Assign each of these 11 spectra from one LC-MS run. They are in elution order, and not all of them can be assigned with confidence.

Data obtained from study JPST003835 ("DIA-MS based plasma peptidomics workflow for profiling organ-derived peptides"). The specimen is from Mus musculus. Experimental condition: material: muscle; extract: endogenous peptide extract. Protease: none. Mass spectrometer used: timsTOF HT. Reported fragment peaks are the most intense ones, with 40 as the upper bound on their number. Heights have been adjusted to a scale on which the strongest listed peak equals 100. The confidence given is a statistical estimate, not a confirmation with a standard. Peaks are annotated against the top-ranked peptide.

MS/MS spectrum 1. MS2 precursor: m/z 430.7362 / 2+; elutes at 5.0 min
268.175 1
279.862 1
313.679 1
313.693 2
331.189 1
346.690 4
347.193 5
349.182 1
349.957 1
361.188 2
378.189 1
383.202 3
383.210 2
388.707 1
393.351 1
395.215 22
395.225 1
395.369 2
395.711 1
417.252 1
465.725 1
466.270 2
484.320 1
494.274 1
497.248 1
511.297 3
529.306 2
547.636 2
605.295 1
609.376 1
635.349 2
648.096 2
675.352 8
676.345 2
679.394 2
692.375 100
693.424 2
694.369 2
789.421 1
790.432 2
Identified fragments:
y6(2+)	346.690
b4-H2O	349.182
y7(2+)	395.215
y4	494.274
y6-NH3	675.352
y6	692.375
y7	789.421
First choice: APPTQPLH
How sure: likely, 75%
Competing matches: none found
Measured neutral mass: 859.458 Da

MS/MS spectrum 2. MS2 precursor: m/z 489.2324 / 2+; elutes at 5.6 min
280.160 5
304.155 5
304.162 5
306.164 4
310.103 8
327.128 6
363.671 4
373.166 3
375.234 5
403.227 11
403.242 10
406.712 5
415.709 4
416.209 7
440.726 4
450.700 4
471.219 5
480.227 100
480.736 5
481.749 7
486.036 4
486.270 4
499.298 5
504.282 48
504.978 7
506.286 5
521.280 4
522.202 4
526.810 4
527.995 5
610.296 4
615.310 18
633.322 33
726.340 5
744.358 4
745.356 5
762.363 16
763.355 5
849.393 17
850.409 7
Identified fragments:
y2	304.162
b3-H2O	327.128
y6-NH3(2+)	373.166
y3	403.227
b7(2+)	415.709
p-H2O(2+)	480.227
y4-H2O	486.270
y4	504.282
y5-H2O	615.310
y5	633.322
y6-H2O	744.358
y6	762.363
y7	849.393
First choice: QSEETVRE
How sure: confident, 99%
Competing matches: none found
Elemental formula: C38H64N12O18 | Measured neutral mass: 976.450 Da

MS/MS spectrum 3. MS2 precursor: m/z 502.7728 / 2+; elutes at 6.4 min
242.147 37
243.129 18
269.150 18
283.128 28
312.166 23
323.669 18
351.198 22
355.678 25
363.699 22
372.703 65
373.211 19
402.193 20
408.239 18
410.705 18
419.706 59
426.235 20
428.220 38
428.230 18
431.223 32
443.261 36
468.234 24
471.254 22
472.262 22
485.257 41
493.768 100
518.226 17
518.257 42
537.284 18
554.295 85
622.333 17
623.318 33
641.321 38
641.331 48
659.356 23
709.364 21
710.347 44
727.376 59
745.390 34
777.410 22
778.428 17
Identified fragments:
b4-NH3	426.235
b8-H2O(2+)	428.220
internal KSQS	431.223
b4	443.261
p-H2O(2+)	493.768
b5-NH3	554.295
b6-NH3	641.321
b7-H2O	727.376
b7	745.390
y7	777.410
First choice: QVKSQSSQL
How sure: probable, 90%
Competing matches: none found
Elemental formula: C41H73N13O16 | Measured neutral mass: 1003.531 Da

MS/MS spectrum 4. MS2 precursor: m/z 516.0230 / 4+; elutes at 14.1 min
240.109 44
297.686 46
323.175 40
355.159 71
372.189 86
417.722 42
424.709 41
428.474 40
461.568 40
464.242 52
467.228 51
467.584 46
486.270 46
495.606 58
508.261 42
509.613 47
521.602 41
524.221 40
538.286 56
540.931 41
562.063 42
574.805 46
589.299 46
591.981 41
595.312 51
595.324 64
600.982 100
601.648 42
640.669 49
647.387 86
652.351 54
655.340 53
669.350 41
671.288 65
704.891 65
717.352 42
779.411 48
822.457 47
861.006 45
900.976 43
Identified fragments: none
First choice: no confident match
Measured neutral mass: 2060.063 Da

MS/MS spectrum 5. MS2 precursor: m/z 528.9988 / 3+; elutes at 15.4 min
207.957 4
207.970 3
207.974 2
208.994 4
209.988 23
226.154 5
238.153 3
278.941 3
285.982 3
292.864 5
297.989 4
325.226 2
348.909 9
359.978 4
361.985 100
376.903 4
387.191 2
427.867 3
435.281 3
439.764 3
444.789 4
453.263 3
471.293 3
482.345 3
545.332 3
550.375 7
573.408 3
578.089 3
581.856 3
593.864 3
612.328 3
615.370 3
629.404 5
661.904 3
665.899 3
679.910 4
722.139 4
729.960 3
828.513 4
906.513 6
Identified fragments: none
First choice: unknown
Measured neutral mass: 1583.975 Da

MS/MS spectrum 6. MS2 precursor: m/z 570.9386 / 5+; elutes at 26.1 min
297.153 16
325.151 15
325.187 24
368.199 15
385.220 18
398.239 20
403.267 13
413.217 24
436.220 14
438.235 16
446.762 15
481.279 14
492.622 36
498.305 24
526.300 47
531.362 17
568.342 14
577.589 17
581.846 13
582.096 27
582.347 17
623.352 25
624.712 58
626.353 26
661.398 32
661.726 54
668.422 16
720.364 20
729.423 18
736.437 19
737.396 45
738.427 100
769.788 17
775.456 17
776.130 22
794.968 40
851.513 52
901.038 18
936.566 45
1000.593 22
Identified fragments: none
First choice: no peptide assigned
Measured neutral mass: 2849.657 Da

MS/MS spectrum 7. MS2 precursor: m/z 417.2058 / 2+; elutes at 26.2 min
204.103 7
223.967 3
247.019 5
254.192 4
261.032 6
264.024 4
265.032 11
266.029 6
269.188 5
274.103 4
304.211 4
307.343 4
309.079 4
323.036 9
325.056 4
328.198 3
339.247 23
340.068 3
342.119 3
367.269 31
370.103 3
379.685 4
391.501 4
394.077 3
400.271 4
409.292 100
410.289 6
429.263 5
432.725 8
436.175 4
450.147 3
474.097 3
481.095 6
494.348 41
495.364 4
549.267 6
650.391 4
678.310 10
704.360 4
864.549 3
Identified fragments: none
First choice: no confident match
Measured neutral mass: 832.397 Da

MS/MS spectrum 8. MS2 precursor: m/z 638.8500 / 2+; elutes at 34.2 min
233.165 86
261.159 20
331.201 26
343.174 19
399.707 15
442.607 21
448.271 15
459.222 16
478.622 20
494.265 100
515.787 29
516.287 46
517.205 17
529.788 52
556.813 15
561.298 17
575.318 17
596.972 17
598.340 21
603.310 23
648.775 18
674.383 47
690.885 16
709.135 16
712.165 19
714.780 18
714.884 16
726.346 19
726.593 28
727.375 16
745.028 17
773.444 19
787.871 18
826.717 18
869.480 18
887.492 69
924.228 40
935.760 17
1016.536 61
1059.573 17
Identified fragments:
a2	233.165
b2	261.159
internal RDA	343.174
b8(2+)	494.265
b9(2+)	529.788
y5	561.298
a5	575.318
b5	603.310
y6	674.383
y7	773.444
y8-H2O	869.480
y8	887.492
y9	1016.536
First choice: FLENVIRDAVT
How sure: confident, 99%
Competing matches: none found
Elemental formula: C57H93N15O18 | Measured neutral mass: 1275.685 Da

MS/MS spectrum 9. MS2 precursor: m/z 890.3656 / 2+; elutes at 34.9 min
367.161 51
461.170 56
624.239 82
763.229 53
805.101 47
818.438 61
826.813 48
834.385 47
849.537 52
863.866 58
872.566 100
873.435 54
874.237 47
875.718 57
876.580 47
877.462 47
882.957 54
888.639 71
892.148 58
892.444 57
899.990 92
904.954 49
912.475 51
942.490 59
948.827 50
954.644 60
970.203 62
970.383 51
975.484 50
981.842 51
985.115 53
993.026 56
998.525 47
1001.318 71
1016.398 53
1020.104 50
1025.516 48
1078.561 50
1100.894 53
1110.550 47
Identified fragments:
y3	367.161
b4	461.170
b5	624.239
y8	970.383
First choice: AMEEYSVSENSWSNF
How sure: likely, 75%
Competing matches: none found
Measured neutral mass: 1778.717 Da

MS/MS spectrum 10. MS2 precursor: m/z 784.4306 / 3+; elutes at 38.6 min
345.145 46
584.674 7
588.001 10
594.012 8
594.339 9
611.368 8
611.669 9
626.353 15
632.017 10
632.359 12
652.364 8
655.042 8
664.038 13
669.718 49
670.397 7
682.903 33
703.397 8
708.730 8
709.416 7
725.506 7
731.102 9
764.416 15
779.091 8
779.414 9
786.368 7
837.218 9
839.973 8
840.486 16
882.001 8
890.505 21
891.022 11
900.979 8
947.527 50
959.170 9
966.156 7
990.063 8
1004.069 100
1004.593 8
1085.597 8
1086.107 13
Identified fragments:
y2	345.145
b12(2+)	626.353
b13(2+)	682.903
b16(2+)	839.973
b17-NH3(2+)	882.001
b17(2+)	890.505
b18(2+)	947.527
b19(2+)	1004.069
b20(2+)	1085.597
b20(2+) iso1	1086.107
First choice: SQKVASNPGLRIISLNTNLYY
How sure: probable, 90%
Competing matches: none found
Elemental formula: C105H171N29O32 | Measured neutral mass: 2350.270 Da

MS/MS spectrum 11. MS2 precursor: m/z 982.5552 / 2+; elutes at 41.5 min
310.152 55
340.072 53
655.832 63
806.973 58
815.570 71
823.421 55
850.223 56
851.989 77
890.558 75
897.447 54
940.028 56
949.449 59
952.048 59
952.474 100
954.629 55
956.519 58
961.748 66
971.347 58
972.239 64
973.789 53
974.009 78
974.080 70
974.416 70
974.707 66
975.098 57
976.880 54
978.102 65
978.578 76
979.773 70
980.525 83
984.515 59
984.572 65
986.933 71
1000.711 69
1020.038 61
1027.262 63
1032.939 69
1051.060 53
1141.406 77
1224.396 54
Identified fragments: none
First choice: unidentified
Measured neutral mass: 1963.096 Da